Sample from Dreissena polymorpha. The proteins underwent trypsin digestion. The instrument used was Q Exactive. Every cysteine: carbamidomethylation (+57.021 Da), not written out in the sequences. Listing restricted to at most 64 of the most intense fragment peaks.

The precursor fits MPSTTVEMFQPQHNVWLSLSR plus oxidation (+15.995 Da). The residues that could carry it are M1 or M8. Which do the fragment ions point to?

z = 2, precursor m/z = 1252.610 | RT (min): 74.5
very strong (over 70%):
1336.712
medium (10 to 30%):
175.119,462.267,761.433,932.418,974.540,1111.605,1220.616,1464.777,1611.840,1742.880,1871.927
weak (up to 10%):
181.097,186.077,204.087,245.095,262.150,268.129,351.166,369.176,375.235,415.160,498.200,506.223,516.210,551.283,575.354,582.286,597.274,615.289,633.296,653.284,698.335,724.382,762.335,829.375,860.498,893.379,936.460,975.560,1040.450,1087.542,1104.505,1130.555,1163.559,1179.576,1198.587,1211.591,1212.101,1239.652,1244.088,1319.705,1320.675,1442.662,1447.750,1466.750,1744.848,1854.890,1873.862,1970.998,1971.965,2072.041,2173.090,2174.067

The position is M1, as in M(ox)PSTTVEMFQPQHNVWLSLSR. With the modification on M1 there is a fit to b2 at 245.095, y14 at 1742.880 and y15 at 1871.927; with it on M8 there is not.

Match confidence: 99%
Annotated peaks:
1336.712  y11
1611.840  y13
1871.927  y15
1464.777  y12
1220.616  precursor-CH4SO 2+
761.433  y6
1742.880  y14
462.267  y4
974.540  y8
1111.605  y9
175.119  y1
575.354  y5
1447.750  y12-NH3
245.095  b2
860.498  y7
516.210  b5-H2O
762.335  b7
1104.505  b10-CH4SO
615.289  b6-H2O
1970.998  y16
181.097  b2-CH4SO
2072.041  y17
698.335  b7-CH4SO
1854.890  y15-NH3
262.150  y2
936.460  y15 2+
1244.088  precursor-NH3 2+
369.176  b4-CH4SO
829.375  b8-CH4SO
2173.090  y18
1130.555  y19 2+
375.235  y3
1040.450  b9
633.296  b6
1239.652  y10
893.379  b8
724.382  y12-NH3 2+
268.129  b3-CH4SO
415.160  b4-H2O